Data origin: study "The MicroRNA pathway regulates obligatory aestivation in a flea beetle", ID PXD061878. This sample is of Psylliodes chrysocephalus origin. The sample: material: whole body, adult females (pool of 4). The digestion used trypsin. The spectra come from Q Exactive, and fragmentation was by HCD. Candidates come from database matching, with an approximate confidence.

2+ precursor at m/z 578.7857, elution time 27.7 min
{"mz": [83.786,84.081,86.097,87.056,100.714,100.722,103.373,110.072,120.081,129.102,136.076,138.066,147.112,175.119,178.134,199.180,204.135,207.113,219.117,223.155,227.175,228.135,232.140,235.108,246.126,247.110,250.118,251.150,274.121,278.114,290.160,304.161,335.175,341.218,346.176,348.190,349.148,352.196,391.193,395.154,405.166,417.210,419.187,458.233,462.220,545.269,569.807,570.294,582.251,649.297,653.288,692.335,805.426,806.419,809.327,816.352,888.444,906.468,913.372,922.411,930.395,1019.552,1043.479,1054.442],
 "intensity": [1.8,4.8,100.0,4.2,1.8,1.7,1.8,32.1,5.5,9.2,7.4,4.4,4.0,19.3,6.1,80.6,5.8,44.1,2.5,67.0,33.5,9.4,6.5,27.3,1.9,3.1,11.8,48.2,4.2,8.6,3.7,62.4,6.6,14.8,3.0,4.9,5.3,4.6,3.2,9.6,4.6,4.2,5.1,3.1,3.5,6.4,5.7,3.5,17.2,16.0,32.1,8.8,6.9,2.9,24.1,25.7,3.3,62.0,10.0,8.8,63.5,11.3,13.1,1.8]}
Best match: ILNYAYDER
Est. probability: 99%
Modifications: none
Formula: C52H77N13O17
Calculated monoisotopic mass: 1155.5560 Da
Mass error: +0.7 ppm
Source protein: Malic enzyme (PSYICH_LOCUS2611, A0A9P0CCI7)
Residues: 553-561
Observed mass: 1155.557 Da
Order not fixed by the main ion series: none
Peak identities:
* 86.097 = imm. L/I
* 87.056 = imm. N
* 136.076 = imm. Y
* 175.119 = y1
* 199.180 = a2
* 207.113 = int(YA-CO)
* 227.175 = b2
* 228.135 = int(LN)
* 235.108 = int(YA)
* 250.118 = int(NY-CO)
* 278.114 = int(NY)
* 304.161 = y2
* 341.218 = b3
* 349.148 = int(NYA)
* 419.187 = y3
* 582.251 = y4
* 653.288 = y5
* 816.352 = y6
* 913.372 = y7-NH3
* 930.395 = y7
* 1043.479 = y8